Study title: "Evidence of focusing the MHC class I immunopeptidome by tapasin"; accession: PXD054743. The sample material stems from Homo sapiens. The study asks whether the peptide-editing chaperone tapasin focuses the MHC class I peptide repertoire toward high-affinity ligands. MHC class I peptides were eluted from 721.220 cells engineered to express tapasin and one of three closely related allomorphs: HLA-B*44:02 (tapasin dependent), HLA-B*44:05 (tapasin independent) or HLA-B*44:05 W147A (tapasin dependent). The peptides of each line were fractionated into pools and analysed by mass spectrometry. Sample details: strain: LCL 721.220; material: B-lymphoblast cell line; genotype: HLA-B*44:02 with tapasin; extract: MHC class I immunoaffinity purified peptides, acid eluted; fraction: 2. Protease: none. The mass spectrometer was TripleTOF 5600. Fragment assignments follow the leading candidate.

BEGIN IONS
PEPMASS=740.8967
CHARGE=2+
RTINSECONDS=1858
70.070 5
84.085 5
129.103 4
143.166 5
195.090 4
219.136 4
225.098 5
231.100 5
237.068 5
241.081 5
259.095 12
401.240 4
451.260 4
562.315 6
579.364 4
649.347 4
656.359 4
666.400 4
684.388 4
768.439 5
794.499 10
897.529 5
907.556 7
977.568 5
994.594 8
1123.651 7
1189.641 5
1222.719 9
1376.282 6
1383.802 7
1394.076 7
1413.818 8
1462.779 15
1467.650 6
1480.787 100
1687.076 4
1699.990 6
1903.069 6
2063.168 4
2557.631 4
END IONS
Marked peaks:
  259.095 b(2)
  794.499 y(6)
  1222.719 y(10)
  994.594 y(8)
  1123.651 y(9)
  907.556 y(7)
  231.100 a(2)
  977.568 y(8)-NH3
  241.081 b(2)-H2O
  579.364 y(4)
  666.400 y(5)
Likeliest peptide: EEVESLKSIRKY
How sure: strong, 90%
Other possibilities: nothing close
Explained intensity: 23%; Bonds covered: 7 of 11; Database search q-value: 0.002; Order not fixed by the main ion series: I9-Y12